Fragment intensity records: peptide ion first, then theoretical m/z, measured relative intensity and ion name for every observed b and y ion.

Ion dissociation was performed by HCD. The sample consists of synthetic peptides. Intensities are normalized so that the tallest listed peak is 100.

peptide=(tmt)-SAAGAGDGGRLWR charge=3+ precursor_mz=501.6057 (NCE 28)
(175.119,14%) y1
(317.202,4%) b1
(361.198,4%) y2
(372.717,100%) y6^2
(388.239,6%) b2
(430.230,1%) y7^2
(459.276,7%) b3
(474.282,7%) y3
(494.260,1%) y9^2
(515.267,6%) b10^2
(516.298,24%) b4
(522.770,1%) y10^2
(558.289,4%) y11^2
(571.809,3%) b11^2
(587.335,8%) b5
(593.807,4%) y12^2
(644.357,6%) b6
(664.849,10%) b12^2
(687.405,2%) y5
(744.426,3%) y6
(759.383,35%) b7

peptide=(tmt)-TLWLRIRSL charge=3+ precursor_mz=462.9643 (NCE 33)
(219.134,14%) y2
(331.218,14%) b1
(375.235,14%) y3
(444.302,100%) b2
(450.287,29%) b5^2
(488.319,43%) y4
(628.395,14%) b8^2
(630.381,57%) b3

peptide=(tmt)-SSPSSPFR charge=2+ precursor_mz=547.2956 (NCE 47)
(175.119,100%) y1
(317.202,35%) b1
(322.187,3%) y2
(404.234,58%) b2
(419.240,20%) y3
(506.272,7%) y4
(588.319,24%) b4
(593.304,4%) y5
(675.351,31%) b5
(690.357,11%) y6
(777.389,6%) y7

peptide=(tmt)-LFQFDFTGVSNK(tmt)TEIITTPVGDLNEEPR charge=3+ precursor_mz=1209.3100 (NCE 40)
(175.119,26%) y1
(272.172,100%) y2
(343.254,65%) b1
(401.214,11%) y3
(490.323,39%) b2
(530.257,6%) y4
(618.381,42%) b3
(644.300,6%) y5
(757.384,79%) y6
(765.450,12%) b4
(872.411,5%) y7
(880.477,59%) b5
(922.011,6%) b12^2
(929.432,12%) y8
(972.535,7%) b13^2
(1027.545,14%) b6
(1037.057,26%) b14^2
(1071.086,3%) y17^2
(1093.599,14%) b15^2
(1125.553,39%) y10
(1128.108,2%) y18^2
(1128.593,12%) b7
(1150.141,6%) b16^2
(1185.614,14%) b8
(1200.664,3%) b17^2
(1226.601,12%) y11
(1249.669,2%) y21^2
(1284.683,10%) b9
(1327.649,20%) y12
(1373.727,3%) y23^2
(1440.733,13%) y13
(1485.758,3%) b11
(1553.817,6%) y14
(1682.859,2%) y15
(1783.907,2%) y16

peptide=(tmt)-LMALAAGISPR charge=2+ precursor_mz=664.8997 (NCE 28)
(175.119,11%) y1
(272.172,22%) y2
(343.254,100%) b1
(359.204,16%) y3
(472.288,5%) y4
(474.295,59%) b2
(529.309,21%) y5
(545.332,38%) b3
(600.346,23%) y6
(658.416,44%) b4
(671.383,42%) y7
(729.453,27%) b5
(784.468,27%) y8
(800.490,16%) b6
(855.505,42%) y9
(857.512,24%) b7
(970.596,28%) b8
(986.545,63%) y10
(1057.628,30%) b9

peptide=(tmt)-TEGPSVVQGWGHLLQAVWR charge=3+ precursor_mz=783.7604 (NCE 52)
(175.119,47%) y1
(331.218,39%) b1
(361.198,17%) y2
(460.267,79%) y3
(517.282,100%) b3
(531.304,11%) y4
(614.335,13%) b4
(659.362,8%) y5
(701.367,93%) b5
(772.446,67%) y6
(800.435,37%) b6
(885.531,15%) y7
(899.504,10%) b7
(1027.562,6%) b8

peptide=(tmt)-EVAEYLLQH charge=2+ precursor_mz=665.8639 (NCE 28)
(156.077,100%) y1
(284.135,18%) y2
(359.213,5%) b1
(397.219,13%) y3
(458.281,6%) b2
(510.303,3%) y4
(529.318,7%) b3
(658.361,41%) b4
(673.367,4%) y5
(821.424,56%) b5
(873.446,1%) y7
(934.508,74%) b6
(1047.592,56%) b7
(1175.651,43%) b8

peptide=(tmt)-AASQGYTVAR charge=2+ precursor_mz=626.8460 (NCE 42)
(175.119,100%) y1
(246.156,13%) y2
(301.207,58%) b1
(345.224,8%) y3
(372.244,24%) b2
(459.276,31%) b3
(587.335,29%) b4
(644.357,74%) b5
(666.357,14%) y6
(794.416,9%) y7
(807.420,40%) b6
(881.448,35%) y8
(908.468,38%) b7
(952.485,46%) y9
(1007.536,7%) b8

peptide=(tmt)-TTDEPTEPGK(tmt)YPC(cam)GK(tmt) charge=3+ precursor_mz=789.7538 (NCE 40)
(331.218,21%) b1
(345.694,4%) y4^2
(376.276,10%) y1
(432.266,9%) b2
(433.297,21%) y2
(547.292,98%) b3
(593.328,16%) y3
(605.855,5%) y6^2
(634.365,3%) y7^2
(676.335,49%) b4
(682.892,46%) y8^2
(690.381,100%) y4
(747.413,4%) y9^2
(757.909,16%) b10^2
(773.388,5%) b5
(797.937,2%) y10^2
(846.463,18%) y11^2
(853.444,31%) y5
(874.436,10%) b6
(910.984,4%) y12^2
(1003.478,28%) b7
(1019.022,2%) y14^2
(1100.531,1%) b8
(1157.552,3%) b9
(1267.723,3%) y7
(1364.776,11%) y8
(1493.819,1%) y9

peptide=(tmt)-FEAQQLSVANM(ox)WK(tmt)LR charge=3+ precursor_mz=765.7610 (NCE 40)
(175.119,61%) y1
(288.203,12%) y2
(323.234,5%) y3^2
(377.239,38%) b1
(416.274,10%) y4^2
(506.281,89%) b2
(577.318,83%) b3
(582.331,1%) y7^2
(645.461,8%) y3
(705.377,100%) b4
(831.540,13%) y4
(833.435,88%) b5
(895.501,2%) y13^2
(946.520,30%) b6
(960.022,3%) y14^2
(1004.540,2%) b13^2
(1033.552,29%) b7
(1061.082,3%) b14^2
(1092.619,2%) y6
(1132.620,9%) b8
(1163.656,2%) y7
(1203.657,11%) b9
(1317.700,6%) b10
(1349.756,2%) y9
(1919.037,5%) y14

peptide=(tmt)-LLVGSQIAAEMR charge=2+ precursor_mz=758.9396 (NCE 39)
(175.119,46%) y1
(306.159,80%) y2
(343.254,100%) b1
(435.202,2%) y3
(456.338,79%) b2
(506.239,6%) y4
(555.407,41%) b3
(577.276,10%) y5
(612.428,17%) b4
(690.360,8%) y6
(699.460,13%) b5
(818.419,4%) y7
(827.519,44%) b6
(905.451,10%) y8
(940.603,14%) b7
(962.472,39%) y9
(1011.640,12%) b8
(1061.541,33%) y10
(1082.677,8%) b9
(1174.625,41%) y11
(1211.720,10%) b10
(1342.760,5%) b11

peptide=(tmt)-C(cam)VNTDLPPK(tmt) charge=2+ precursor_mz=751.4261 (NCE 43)
(376.276,93%) y1
(390.201,75%) b1
(473.328,63%) y2
(489.269,23%) b2
(570.381,68%) y3
(603.312,21%) b3
(683.465,11%) y4
(704.360,9%) b4
(819.387,100%) b5
(932.471,10%) b6

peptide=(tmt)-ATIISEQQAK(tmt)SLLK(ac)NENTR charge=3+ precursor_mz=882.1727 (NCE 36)
(175.119,43%) y1
(276.167,19%) y2
(301.207,86%) b1
(390.210,58%) y3
(402.255,95%) b2
(515.339,100%) b3
(519.252,13%) y4
(628.423,75%) b4
(633.295,29%) y5
(715.455,31%) b5
(737.433,16%) y10^2
(764.959,42%) b10^2
(772.952,20%) y11^2
(803.401,35%) y6
(808.475,37%) b11^2
(844.498,34%) b6
(865.017,17%) b12^2
(901.010,23%) y13^2
(916.485,48%) y7
(921.559,41%) b13^2
(972.556,16%) b7
(1029.569,22%) y8
(1065.589,17%) y16^2
(1100.615,15%) b8
(1116.601,48%) y9
(1171.652,16%) b9
(1172.655,22%) y18^2
(1235.699,23%) b18^2

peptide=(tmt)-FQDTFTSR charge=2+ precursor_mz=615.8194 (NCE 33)
(175.119,44%) y1
(262.151,6%) y2
(377.239,22%) b1
(505.297,11%) b2
(611.315,100%) y5
(620.324,94%) b3
(721.372,28%) b4
(726.342,11%) y6
(854.400,17%) y7
(868.440,17%) b5
(969.488,11%) b6
(1056.520,11%) b7